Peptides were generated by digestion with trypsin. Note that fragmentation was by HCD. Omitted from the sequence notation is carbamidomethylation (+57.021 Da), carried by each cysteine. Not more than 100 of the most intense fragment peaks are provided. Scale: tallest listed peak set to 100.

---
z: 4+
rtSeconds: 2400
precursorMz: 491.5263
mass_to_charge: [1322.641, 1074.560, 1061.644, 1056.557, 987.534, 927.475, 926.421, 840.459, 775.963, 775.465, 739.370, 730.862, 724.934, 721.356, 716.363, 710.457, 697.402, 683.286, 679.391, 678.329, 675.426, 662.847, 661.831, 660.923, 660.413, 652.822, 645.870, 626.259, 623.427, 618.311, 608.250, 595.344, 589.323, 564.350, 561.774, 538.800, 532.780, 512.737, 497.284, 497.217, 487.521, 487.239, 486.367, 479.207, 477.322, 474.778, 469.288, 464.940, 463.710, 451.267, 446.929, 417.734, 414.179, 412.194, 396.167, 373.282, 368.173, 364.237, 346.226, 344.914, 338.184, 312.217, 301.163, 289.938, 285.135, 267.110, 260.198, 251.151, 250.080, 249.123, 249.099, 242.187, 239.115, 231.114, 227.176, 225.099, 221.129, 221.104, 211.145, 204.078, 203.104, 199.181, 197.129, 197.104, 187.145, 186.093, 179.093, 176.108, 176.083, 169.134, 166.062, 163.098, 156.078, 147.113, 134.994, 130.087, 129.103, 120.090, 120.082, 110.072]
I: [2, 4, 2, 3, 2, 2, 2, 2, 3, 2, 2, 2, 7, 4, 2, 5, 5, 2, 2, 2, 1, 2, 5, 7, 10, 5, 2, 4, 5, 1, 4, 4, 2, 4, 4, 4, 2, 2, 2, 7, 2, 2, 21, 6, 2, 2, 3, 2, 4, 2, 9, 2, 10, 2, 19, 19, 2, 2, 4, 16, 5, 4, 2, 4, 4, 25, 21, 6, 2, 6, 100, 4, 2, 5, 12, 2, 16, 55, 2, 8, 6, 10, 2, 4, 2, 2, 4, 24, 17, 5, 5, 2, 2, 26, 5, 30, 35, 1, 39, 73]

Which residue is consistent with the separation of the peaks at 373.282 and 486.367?
A difference of 113.085 is observed; it matches leucine or isoleucine (L/I), residue mass 113.084.

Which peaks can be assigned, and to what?
H immonium = 110.072, F immonium = 120.082, y1-H2O = 129.103, y1-NH3 = 130.087, y1 = 147.113, PV-CO internal = 169.134, y3^2 = 187.145, SH-CO internal = 197.104, PV internal = 197.129, LL-CO internal = 199.181, FT-CO internal = 221.129, SH internal = 225.099, LL internal = 227.176, FT-H2O internal = 231.114, a2 = 239.115, y2-H2O = 242.187, b2-H2O = 249.099, FT internal = 249.123, HL internal = 251.151, y2 = 260.198, b2 = 267.110, HF internal = 285.135, GSR internal = 301.163, y5^2 = 312.217, LSH internal = 338.184, HLL internal = 364.237, y3 = 373.282, b3-H2O = 396.167, b3 = 414.179, LSHL internal = 451.267, b8-H2O^2 = 463.710, HLLL internal = 477.322, y4 = 486.367, b4-H2O = 497.217, b10-H2O^2 = 561.774, b11-H2O^2 = 618.311, y5 = 623.427, b5-H2O = 626.259, y12^2 = 660.413, b12-H2O^2 = 661.831, b6-H2O = 683.286, y6 = 710.457, y13^2 = 724.934, b13^2 = 739.370, y14^2 = 775.465, b8-H2O = 926.421

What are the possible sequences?
EHFTEGSRPVLSHLLLK, firm

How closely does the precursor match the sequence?
Theoretical m/z 491.5245; mass error +3.8 ppm.

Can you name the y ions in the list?
y1, y2, y3, y4, y5, y6, y12, y13 and y14.